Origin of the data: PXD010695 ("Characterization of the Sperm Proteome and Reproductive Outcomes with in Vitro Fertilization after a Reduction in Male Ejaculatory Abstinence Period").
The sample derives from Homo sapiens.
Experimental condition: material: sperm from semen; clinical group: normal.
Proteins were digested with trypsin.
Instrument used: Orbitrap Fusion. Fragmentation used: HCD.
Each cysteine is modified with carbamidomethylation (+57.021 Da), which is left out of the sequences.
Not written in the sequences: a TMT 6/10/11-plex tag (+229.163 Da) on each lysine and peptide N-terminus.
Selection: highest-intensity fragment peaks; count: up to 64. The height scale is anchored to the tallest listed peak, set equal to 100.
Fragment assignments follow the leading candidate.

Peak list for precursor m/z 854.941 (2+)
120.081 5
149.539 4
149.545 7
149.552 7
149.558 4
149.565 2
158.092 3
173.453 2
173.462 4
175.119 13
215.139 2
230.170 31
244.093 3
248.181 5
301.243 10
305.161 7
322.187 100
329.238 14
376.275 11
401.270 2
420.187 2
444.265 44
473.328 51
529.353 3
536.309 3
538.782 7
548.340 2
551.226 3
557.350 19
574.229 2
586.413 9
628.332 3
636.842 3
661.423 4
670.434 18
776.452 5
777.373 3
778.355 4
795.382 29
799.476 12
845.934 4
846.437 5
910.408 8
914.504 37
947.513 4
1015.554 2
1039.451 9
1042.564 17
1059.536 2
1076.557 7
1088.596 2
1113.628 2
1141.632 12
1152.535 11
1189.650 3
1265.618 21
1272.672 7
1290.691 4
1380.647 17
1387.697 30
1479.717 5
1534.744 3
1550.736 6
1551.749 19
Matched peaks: 120.081 Imm-F, 158.092 y1-NH3, 175.119 y1, 230.170 tag ion, 244.093 N[Deamidated]Q internal, 301.243 a1, 305.161 y2-NH3, 322.187 y2, 329.238 b1, 420.187 y3-NH3, 444.265 b2, 529.353 a3, 551.226 y4-NH3, 557.350 b3, 670.434 b4, 777.373 y6-H2O, 778.355 y6-NH3, 795.382 y6, 799.476 b5, 845.934 precursor-H2O^2+, 846.437 precursor-NH3^2+, 910.408 y7, 914.504 b6, 1039.451 y8, 1042.564 b7, 1113.628 a8, 1141.632 b8, 1152.535 y9, 1265.618 y10, 1272.672 b9, 1380.647 y11, 1387.697 b10
Candidate sequences:
1) VDIIEN[Deamidated]QVMDFR [0.99]
Formula: C72[13C]4H122N17[15N]O24S
Calculated monoisotopic mass: 1707.8705 Da
Protein match: Glutathione S-transferase Mu 3 (GSTM3, P21266)
Species: Homo sapiens
Precursor neutral mass: 1707.867 Da